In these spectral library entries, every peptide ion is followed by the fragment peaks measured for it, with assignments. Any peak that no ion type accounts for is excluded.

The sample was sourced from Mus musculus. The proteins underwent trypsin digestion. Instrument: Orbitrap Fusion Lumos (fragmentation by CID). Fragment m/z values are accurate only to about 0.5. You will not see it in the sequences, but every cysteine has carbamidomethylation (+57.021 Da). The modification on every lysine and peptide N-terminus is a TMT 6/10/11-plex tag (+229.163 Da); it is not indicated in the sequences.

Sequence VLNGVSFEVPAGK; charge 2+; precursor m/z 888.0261
- 433.31(17) "y_2+"
- 442.35(14) "b_2+"
- 556.38(15) "b_3+"
- 601.38(100) "y_4+"
- 602.26(18) "y_4+ isotope"
- 613.40(16) "b_4+"
- 684.47(15) "a_5+"
- 700.46(22) "y_5+"
- 712.45(31) "b_5+"
- 799.50(18) "b_6+"
- 829.54(17) "y_6+"
- 976.70(11) "y_7+"
- 1063.62(50) "y_8+"
- 1075.65(40) "b_8+"
- 1076.67(12) "b_8+ isotope"
- 1174.67(88) "b_9+"
- 1175.64(22) "b_9+ isotope"
- 1219.70(15) "y_10+"
- 1333.72(18) "y_11+"
- 1446.77(20) "y_12+"
P(correct): 99%

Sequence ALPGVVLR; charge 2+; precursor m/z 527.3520
- 175.10(26) "y_1+"
- 271.12(16) "y_2-NH3+"
- 301.16(51) "b_1+"
- 386.27(20) "a_2+"
- 414.26(76) "b_2+"
- 511.31(23) "b_3+"
- 518.41(43) "p-H2O++"
- 568.35(18) "b_4+"
- 639.47(14) "a_5+"
- 640.36(100) "y_6+"
- 641.36(24) "y_6+ isotope"
- 667.45(60) "b_5+"
- 753.49(37) "y_7+"
- 766.51(85) "b_6+"
- 767.42(11) "b_6+ isotope"
- 879.61(50) "b_7+"
- 880.50(12) "b_7+ isotope"
P(correct): 99%

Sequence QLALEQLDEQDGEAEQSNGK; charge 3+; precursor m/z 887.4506
- 433.33(41) "y_2+"
- 542.35(36) "b_3+"
- 547.35(56) "y_3+"
- 634.44(87) "y_4+"
- 635.40(35) "y_4+ isotope"
- 655.48(51) "b_4+"
- 745.46(35) "y_5-NH3+"
- 762.51(64) "y_5+"
- 784.53(54) "b_5+"
- 912.60(49) "b_6+"
- 913.58(34) "b_6+ isotope"
- 962.53(62) "y_7+"
- 963.51(32) "y_7+ isotope"
- 1025.62(70) "b_7+"
- 1057.81(100) "b_17++"
- 1140.65(30) "b_8+"
- 1269.74(44) "b_9+"
- 1270.68(30) "b_9+ isotope"
- 1397.75(33) "b_10+"
- 1398.80(27) "b_10+ isotope"
P(correct): 99%

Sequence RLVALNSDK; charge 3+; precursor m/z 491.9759
- 335.31(16) "b_4++"
- 376.26(88) "y_1+"
- 377.09(11) "y_1+ isotope"
- 391.77(40) "b_5++"
- 448.92(82) "b_6++"
- 474.28(11) "y_2-NH3+"
- 486.21(77) "p-H2O+++"
- 550.02(100) "b_8++"
- 578.29(55) "y_3+"
- 579.27(11) "y_3+ isotope"
- 581.37(18) "b_3-NH3+"
- 669.47(12) "b_4+"
- 692.39(34) "y_4+"
- 782.59(13) "b_5+"
P(correct): 99%